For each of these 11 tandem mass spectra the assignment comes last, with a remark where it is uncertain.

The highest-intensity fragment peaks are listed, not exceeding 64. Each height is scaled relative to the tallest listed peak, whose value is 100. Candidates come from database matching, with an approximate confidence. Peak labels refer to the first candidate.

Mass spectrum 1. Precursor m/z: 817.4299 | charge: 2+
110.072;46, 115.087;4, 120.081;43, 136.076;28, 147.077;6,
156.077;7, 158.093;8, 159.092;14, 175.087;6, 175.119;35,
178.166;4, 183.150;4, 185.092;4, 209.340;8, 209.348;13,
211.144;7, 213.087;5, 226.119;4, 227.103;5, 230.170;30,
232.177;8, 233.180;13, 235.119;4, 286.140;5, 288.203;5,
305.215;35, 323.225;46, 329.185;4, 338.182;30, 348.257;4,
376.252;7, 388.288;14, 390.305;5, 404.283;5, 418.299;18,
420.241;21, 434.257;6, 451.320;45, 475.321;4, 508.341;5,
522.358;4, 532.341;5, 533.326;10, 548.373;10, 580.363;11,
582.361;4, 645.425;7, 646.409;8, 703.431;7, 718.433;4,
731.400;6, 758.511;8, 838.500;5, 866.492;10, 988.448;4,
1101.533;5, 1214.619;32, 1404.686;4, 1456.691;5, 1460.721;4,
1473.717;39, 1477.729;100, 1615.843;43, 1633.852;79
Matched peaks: precursor+ = 1633.85 | cleaved tag = 305.22 | y(1)+ = 175.12 | y(9)+ = 1214.62 | y(2)+ = 338.18 | imm. Y = 136.08 | b(1)+ = 420.24 | imm. W = 159.09 | b(2)+ = 533.33 | b(5)+ = 866.49 | y(1)-NH3+ = 158.09 | b(3)+ = 646.41 | b(4)+ = 703.43 | y(8)+ = 1101.53 | a(5)+ = 838.50 | y(7)+ = 988.45
First choice: [TMTpro]-DIIGYW[Oxidation]VEYR [70%]

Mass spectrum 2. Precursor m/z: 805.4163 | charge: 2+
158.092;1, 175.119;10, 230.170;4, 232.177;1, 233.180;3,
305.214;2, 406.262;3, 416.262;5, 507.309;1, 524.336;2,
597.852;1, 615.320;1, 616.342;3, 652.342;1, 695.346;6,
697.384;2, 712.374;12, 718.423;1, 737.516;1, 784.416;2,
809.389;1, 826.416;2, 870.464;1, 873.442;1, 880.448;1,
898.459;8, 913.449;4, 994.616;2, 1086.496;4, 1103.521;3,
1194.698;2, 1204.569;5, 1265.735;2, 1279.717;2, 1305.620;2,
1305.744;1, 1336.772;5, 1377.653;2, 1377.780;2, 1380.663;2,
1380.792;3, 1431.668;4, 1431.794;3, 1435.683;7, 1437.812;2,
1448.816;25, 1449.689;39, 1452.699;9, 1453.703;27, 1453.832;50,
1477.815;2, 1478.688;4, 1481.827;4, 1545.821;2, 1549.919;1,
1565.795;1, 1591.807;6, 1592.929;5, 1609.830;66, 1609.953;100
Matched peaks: precursor+ = 1609.83 | y(7)+ = 712.37 | y(1)+ = 175.12 | b(5)+ = 898.46 | y(7)-NH3+ = 695.35 | y(11)+ = 1204.57 | y(10)-NH3+ = 1086.50 | y(9)+ = 913.45 | b(1)+ = 406.26 | y(10)+ = 1103.52 | cleaved tag = 305.21 | y(8)+ = 826.42 | b(4)+ = 784.42 | b(3)+ = 697.38 | a(5)+ = 870.46 | b(2)+ = 507.31 | b(5)-H2O+ = 880.45 | y(6)+ = 615.32 | y(8)-NH3+ = 809.39 | y(1)-NH3+ = 158.09
First choice: [TMTpro]-TTW[Trp->Kynurenin]SNPPSQGAR [40%]

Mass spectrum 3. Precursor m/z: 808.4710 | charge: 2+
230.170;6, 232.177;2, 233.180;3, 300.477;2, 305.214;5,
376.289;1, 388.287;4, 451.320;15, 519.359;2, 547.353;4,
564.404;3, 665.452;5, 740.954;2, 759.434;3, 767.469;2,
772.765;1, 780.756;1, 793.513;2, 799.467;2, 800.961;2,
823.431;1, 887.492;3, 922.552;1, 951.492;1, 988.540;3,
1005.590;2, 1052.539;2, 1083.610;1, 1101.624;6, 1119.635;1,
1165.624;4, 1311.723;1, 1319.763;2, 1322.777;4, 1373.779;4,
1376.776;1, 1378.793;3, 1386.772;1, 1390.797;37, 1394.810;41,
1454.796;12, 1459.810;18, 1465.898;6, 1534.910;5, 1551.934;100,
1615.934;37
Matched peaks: precursor+ = 1615.93 | y(1)+ = 451.32 | b(7)-CH4SO+ = 1101.62 | cleaved tag = 305.21 | y(3)+ = 665.45 | b(2)+ = 547.35 | b(7)+ = 1165.62 | y(2)+ = 564.40 | b(6)-CH4SO+ = 988.54 | b(5)-CH4SO+ = 887.49 | b(4)-CH4SO+ = 759.43 | y(4)+ = 793.51 | y(6)-CH4SO+ = 1005.59 | b(6)+ = 1052.54 | precursor-H2O++ = 799.47 | a(2)+ = 519.36 | y(5)+ = 922.55 | b(5)+ = 951.49 | b(4)+ = 823.43 | y(7)-CH4SO+ = 1119.64
First choice: K[TMTpro]NM[Oxidation]EQTIK[TMTpro] [85%]
PTMs: a TMTpro tag on K1, oxidation on M3 and a TMTpro tag on K8
Intensity explained: 28%
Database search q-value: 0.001

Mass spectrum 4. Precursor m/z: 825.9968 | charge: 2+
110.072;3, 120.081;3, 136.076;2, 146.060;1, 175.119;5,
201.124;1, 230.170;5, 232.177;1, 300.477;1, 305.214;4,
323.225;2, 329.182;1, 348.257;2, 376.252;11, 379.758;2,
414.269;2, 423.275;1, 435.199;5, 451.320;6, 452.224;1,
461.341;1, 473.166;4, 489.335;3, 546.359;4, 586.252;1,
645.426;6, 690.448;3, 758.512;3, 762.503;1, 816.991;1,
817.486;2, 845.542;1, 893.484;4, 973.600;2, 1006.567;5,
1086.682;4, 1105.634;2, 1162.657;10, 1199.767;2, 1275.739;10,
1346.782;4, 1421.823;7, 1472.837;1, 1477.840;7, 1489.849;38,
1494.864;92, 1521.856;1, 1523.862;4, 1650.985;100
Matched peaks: precursor+ = 1650.99 | b(1)+ = 376.25 | y(10)+ = 1162.66 | y(11)+ = 1275.74 | b(4)+ = 645.43 | y(3)-NH3+ = 435.20 | y(8)+ = 1006.57 | y(1)+ = 175.12 | b(3)+ = 546.36 | y(7)+ = 893.48 | cleaved tag = 305.21 | b(8)+ = 1086.68 | b(5)+ = 758.51 | b(2)+ = 489.34 | precursor-NH3++ = 817.49 | b(7)+ = 973.60 | b(9)+ = 1199.77 | y(9)+ = 1105.63 | a(1)+ = 348.26 | y(3)+ = 452.22 | precursor-H2O++ = 816.99 | int(LSQ) = 329.18 | b(6)+ = 845.54 | a(2)+ = 461.34
First choice: [TMTpro]-ALGVLSQLIW[Trp->Kynurenin]SR [90%]
PTMs: a TMTpro tag on the N-terminus and oxidation to kynurenine on W10
Intensity explained: 50%
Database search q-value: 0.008
Source protein: Citrate synthase (CS, A0A9F2Q3X3)
Protein's organism: Python bivittatus

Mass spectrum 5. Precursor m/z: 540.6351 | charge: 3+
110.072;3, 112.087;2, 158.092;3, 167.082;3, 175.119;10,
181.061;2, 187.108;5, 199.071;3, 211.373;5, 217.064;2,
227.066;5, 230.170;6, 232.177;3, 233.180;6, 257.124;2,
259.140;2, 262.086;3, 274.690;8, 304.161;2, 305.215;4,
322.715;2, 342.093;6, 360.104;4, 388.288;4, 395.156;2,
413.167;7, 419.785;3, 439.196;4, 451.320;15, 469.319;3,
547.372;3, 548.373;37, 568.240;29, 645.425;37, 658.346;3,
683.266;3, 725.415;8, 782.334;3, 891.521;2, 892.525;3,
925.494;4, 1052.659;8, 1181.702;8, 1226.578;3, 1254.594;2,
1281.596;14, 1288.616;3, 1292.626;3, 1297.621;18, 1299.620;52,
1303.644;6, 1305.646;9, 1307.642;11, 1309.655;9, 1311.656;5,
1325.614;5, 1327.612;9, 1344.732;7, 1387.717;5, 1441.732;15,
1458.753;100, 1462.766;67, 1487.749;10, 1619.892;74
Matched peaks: precursor+ = 1619.89 | y(4)+ = 568.24 | y(1)+ = 175.12 | b(4)+ = 1052.66 | b(5)+ = 1181.70 | b(6)+ = 1344.73 | y(3)+ = 439.20 | cleaved tag = 305.22 | y(6)+ = 782.33 | b(3)++ = 469.32 | b(2)++ = 419.79 | y(1)-NH3+ = 158.09 | y(5)+ = 683.27 | y(2)-NH3+ = 259.14 | imm. R-NH3 = 112.09
First choice: [TMTpro]-TK[TMTpro]VDEM[Dioxidation]TR [40%]

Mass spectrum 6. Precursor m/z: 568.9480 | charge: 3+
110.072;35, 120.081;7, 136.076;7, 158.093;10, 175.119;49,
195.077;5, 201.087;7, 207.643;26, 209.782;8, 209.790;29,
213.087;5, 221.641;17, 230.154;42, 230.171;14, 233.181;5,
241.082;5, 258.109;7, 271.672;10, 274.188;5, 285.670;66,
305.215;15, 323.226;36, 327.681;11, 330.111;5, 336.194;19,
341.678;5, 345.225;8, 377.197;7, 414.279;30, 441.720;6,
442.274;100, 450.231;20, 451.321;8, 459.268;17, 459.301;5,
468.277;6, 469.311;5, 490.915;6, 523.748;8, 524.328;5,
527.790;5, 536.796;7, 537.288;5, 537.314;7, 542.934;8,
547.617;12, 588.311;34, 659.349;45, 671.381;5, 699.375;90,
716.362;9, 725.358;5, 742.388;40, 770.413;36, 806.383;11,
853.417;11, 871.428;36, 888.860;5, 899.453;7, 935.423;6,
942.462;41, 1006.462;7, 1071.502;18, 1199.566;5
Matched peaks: b(1)+ = 442.27 | b(3)+ = 699.38 | b(2)++ = 285.67 | y(1)+ = 175.12 | y(6)+ = 659.35 | y(9)-CH4SO+ = 942.46 | y(7)-CH4SO+ = 742.39 | y(8)-CH4SO+ = 871.43 | b(4)+ = 770.41 | imm. H = 110.07 | y(5)+ = 588.31 | a(1)+ = 414.28 | b(5)++ = 450.23 | y(10)-CH4SO+ = 1071.50 | b(1)++ = 221.64 | y(4)+ = 459.27 | cleaved tag = 305.22 | precursor-CH4SO+++ = 547.62 | y(7)+ = 806.38 | y(1)-NH3+ = 158.09 | y(3)+ = 345.23 | b(6)++ = 523.75 | b(5)+ = 899.45 | b(4)-NH3++ = 377.20 | int(EA) = 201.09 | int(QE) = 258.11 | y(9)+ = 1006.46 | y(8)+ = 935.42 | b(5)-NH3++ = 441.72 | y(11)-CH4SO+ = 1199.57 | b(3)-NH3++ = 341.68 | a(3)+ = 671.38 | y(2)+ = 274.19
First choice: [TMTpro]-HQEAEM[Oxidation]AQ[Deamidated]NAVR [95%]
PTMs: a TMTpro tag on the N-terminus, oxidation on M6 and deamidation on Q8
Intensity explained: 71%
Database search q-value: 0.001
Source protein: Catenin beta-1 (CTNNB1, A0A9F2Q4H9)
Protein's organism: Python bivittatus

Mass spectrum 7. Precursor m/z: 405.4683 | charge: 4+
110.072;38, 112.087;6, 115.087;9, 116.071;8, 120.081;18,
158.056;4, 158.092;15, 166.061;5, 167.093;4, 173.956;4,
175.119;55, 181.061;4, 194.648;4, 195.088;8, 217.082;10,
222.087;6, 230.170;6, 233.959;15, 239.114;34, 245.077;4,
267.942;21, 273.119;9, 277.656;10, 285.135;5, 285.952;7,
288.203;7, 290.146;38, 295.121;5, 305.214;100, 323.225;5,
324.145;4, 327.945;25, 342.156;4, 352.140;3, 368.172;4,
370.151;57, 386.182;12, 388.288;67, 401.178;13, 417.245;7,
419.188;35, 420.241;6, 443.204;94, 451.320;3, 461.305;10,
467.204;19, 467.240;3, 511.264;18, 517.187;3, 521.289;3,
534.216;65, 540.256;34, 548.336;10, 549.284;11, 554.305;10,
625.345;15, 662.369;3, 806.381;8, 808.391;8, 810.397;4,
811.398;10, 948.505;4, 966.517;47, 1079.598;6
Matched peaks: cleaved tag = 305.21 | b(4)+ = 443.20 | y(4)+ = 534.22 | y(1)+ = 175.12 | y(5)+ = 966.52 | y(2)+ = 290.15 | imm. H = 110.07 | y(3)+ = 419.19 | b(5)+ = 540.26 | b(2)+ = 239.11 | imm. F = 120.08 | y(1)-NH3+ = 158.09 | y(3)-H2O+ = 401.18 | b(3)+ = 386.18 | int(K[TMTpro]D) = 548.34 | int(DE-CO) = 217.08 | y(2)-NH3+ = 273.12 | imm. R-NH3 = 112.09 | y(6)+ = 1079.60 | int(HF) = 285.14 | int(DE) = 245.08 | int(HFG) = 342.16 | b(3)-H2O+ = 368.17 | y(5)-H2O+ = 948.51 | y(4)-NH3+ = 517.19
First choice: THFGPLK[TMTpro]DEDR [99%]
PTMs: a TMTpro tag on K7
Intensity explained: 61%
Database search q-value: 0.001
Source protein: NADH dehydrogenase [ubiquinone] flavoprotein 1, mitochondrial (NDUFV1, A0A9F2WE51)
Protein's organism: Python bivittatus

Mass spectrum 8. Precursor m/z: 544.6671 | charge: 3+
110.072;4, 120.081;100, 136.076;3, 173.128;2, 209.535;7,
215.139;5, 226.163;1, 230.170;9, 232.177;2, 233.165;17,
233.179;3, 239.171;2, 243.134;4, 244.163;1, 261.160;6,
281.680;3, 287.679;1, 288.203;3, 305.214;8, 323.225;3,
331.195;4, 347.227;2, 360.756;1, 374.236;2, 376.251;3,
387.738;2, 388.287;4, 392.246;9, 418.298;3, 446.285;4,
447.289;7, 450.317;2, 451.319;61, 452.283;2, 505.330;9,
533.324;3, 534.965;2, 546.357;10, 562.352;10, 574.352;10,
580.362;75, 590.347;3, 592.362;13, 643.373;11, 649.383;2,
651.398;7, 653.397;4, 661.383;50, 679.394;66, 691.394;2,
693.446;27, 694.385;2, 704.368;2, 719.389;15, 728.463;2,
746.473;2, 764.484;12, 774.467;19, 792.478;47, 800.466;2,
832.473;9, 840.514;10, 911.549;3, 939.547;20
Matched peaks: imm. F = 120.08 | y(2)+ = 580.36 | b(4)+ = 679.39 | y(1)+ = 451.32 | b(4)-H2O+ = 661.38 | b(5)+ = 792.48 | y(3)+ = 693.45 | b(6)+ = 939.55 | b(5)-H2O+ = 774.47 | int(IF-CO) = 233.17 | b(3)+ = 592.36 | a(5)+ = 764.48 | y(2)-H2O+ = 562.35 | b(3)-H2O+ = 574.35 | y(4)+ = 840.51 | b(1)+ = 392.25 | b(2)+ = 505.33 | cleaved tag = 305.21 | a(4)+ = 651.40 | int(IF) = 261.16 | int(LE-CO) = 215.14 | int(LE) = 243.13 | y(2)-H2O++ = 281.68 | a(6)+ = 911.55 | y(3)++ = 347.23 | y(1)++ = 226.16
First choice: [TMTpro]-SLSSIFLEK[TMTpro] [99%]
PTMs: a TMTpro tag on the N-terminus and a TMTpro tag on K9
Intensity explained: 81%
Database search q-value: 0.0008
Source protein: Plectin isoform X1 (LOC103048428, A0A9F3QTW4)
Protein's organism: Python bivittatus
Cleavage: one end was not made by the enzyme

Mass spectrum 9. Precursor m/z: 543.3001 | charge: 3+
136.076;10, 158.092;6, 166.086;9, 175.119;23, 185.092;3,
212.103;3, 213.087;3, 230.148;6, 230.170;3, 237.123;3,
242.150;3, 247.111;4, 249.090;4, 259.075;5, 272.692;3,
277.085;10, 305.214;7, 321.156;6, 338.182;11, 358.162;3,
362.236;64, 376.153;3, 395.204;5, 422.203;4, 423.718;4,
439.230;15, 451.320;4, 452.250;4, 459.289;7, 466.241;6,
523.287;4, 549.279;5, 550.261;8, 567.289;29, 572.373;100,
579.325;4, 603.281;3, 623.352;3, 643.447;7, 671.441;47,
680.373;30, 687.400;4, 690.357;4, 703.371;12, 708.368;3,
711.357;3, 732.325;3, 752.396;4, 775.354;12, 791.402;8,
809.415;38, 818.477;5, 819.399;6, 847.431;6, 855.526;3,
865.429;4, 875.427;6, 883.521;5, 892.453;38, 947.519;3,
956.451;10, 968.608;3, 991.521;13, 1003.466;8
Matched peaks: b(3)+ = 572.37 | b(1)+ = 362.24 | b(4)+ = 671.44 | y(7)-CH4SO+ = 892.45 | y(6)+ = 809.42 | y(5)+ = 680.37 | y(4)+ = 567.29 | y(1)+ = 175.12 | y(3)+ = 439.23 | y(8)-CH4SO+ = 991.52 | y(2)+ = 338.18 | int(M[Oxidation]E) = 277.09 | imm. Y = 136.08 | y(7)+ = 956.45 | y(6)-H2O+ = 791.40 | y(4)-NH3+ = 550.26 | b(2)+ = 459.29 | a(4)+ = 643.45 | cleaved tag = 305.21 | y(2)-NH3+ = 321.16 | y(1)-NH3+ = 158.09 | b(5)+ = 818.48 | y(4)-H2O+ = 549.28 | int(M[Oxidation]E-H2O) = 259.08 | b(6)-CH4SO+ = 883.52 | int(VM[Oxidation]) = 247.11 | int(M[Oxidation]E-CO) = 249.09 | y(3)-NH3+ = 422.20 | b(6)+ = 947.52 | int(LQ) = 242.15 | int(VM[Oxidation]E) = 376.15
First choice: [TMTpro]-GPIVM[Oxidation]ELQTYR as its M+1 isotope [99%]
PTMs: a TMTpro tag on the N-terminus and oxidation on M5
Intensity explained: 78%
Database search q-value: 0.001
Source protein: Pyruvate dehydrogenase E1 component subunit alpha (PDHA1, A0A9F5N4L9)
Protein's organism: Python bivittatus

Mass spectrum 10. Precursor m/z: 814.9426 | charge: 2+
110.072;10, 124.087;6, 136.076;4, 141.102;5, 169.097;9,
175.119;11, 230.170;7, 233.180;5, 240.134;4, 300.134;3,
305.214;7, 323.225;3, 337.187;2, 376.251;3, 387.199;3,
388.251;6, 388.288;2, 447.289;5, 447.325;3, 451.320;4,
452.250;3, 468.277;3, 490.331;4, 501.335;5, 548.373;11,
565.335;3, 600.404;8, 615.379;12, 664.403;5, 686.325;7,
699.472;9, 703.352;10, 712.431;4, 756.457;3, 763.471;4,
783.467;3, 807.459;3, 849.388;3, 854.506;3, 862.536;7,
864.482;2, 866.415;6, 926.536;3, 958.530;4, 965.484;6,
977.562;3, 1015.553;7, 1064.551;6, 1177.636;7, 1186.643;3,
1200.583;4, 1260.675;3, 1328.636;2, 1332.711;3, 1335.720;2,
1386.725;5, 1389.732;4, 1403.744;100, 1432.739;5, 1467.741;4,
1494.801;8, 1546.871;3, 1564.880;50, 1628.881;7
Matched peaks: y(1)+ = 175.12 | y(5)+ = 703.35 | b(4)-CH4SO+ = 699.47 | b(3)-CH4SO+ = 600.40 | y(9)+ = 1177.64 | precursor+ = 1628.88 | cleaved tag = 305.21 | y(5)-NH3+ = 686.33 | b(5)-CH4SO+ = 862.54 | y(7)+ = 965.48 | y(6)+ = 866.42 | y(8)+ = 1064.55 | b(3)+ = 664.40 | b(2)-CH4SO+ = 501.34 | b(4)+ = 763.47 | imm. Y = 136.08 | b(1)+ = 452.25 | y(3)-NH3+ = 387.20 | b(5)+ = 926.54 | y(6)-NH3+ = 849.39 | b(2)+ = 565.34
First choice: [TMTpro]-M[Oxidation]LVVYPW[Oxidation]TQR [55%] or [TMTpro]-M[Oxidation]LVVYP[Oxidation]WTQR [20%]
Same sequence; the site is what is uncertain.

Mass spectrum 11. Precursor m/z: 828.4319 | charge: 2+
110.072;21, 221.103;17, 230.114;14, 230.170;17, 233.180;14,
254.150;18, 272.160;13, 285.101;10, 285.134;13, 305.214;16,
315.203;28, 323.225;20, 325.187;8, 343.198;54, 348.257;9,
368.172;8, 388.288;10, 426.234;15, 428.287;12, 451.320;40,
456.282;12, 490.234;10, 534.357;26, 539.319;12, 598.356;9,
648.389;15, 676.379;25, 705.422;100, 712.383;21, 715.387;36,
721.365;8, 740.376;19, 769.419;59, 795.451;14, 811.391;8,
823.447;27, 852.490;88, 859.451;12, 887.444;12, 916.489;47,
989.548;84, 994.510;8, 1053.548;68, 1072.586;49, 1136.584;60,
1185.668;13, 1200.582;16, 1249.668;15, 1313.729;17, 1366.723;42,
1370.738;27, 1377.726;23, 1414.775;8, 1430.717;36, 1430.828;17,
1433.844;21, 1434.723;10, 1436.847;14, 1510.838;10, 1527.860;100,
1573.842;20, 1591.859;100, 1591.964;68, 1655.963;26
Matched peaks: y(6)+ = 1053.55 | y(7)-CH4SO+ = 1136.58 | b(4)+ = 343.20 | y(5)+ = 916.49 | y(1)+ = 451.32 | a(4)+ = 315.20 | b(7)-CH4SO+ = 676.38 | y(10)-CH4SO+ = 1377.73 | imm. H = 110.07 | a(7)+ = 712.38 | b(7)+ = 740.38 | b(3)-H2O+ = 254.15 | cleaved tag = 305.21 | y(7)+ = 1200.58 | y(8)-CH4SO+ = 1249.67 | b(3)+ = 272.16 | b(5)+ = 456.28 | b(6)-CH4SO+ = 539.32 | a(5)+ = 428.29 | y(10)++ = 721.37 | b(4)-H2O+ = 325.19
First choice: LTGAIM[Oxidation]HYGNMK[TMTpro] [65%] or LTGAIMHYGNM[Oxidation]K[TMTpro] [35%]
Same sequence; the site is what is uncertain.

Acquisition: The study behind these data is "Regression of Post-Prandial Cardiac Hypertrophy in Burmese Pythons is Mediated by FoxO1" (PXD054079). The sample is from Python bivittatus. enzyme=trypsin. The spectra were recorded on Q Exactive HF-X. These are deconvoluted peaks, so an ion of higher charge, the precursor included, can appear at its 1+ m/z.